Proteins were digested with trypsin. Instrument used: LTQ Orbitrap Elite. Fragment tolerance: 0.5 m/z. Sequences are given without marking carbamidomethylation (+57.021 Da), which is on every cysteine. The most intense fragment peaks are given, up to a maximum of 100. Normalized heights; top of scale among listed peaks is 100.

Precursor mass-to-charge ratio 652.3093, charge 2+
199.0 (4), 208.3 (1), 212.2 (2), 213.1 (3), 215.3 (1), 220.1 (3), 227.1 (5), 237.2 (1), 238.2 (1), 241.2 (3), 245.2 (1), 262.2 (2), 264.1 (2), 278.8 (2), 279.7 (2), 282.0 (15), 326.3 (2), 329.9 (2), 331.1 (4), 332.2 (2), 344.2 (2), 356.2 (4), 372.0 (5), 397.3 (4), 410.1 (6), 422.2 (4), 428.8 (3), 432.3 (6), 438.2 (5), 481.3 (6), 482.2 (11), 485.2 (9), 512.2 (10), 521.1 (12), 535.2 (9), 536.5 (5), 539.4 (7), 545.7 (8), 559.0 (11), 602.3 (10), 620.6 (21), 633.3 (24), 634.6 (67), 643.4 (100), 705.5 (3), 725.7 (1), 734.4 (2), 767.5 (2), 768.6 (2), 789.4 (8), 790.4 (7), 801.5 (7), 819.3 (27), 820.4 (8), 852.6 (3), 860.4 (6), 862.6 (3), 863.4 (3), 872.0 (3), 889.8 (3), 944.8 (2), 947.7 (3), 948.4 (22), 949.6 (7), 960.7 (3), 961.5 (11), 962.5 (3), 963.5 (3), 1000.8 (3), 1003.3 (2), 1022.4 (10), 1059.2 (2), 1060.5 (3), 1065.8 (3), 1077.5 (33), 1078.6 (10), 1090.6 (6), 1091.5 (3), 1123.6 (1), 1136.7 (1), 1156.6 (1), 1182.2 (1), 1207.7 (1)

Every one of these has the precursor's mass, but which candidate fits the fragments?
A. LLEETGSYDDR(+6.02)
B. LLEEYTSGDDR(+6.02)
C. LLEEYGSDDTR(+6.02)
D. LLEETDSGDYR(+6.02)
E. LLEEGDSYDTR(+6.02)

Candidate C. Matches (b and y ions) = 11 for A, 9 for B, 14 for C, 11 for D and 12 for E.

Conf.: 99%
Peak assignments:
227.1,b2
264.1,y2-18
282.0,y2
356.2,b3
397.3,y3
485.2,b4
512.2,y4
539.4,y9^2
643.4,precursor-18^2
705.5,b6
819.3,y7
820.4,y7+i
948.4,y8
949.6,y8+i
1022.4,b9
1077.5,y9
1078.6,y9+i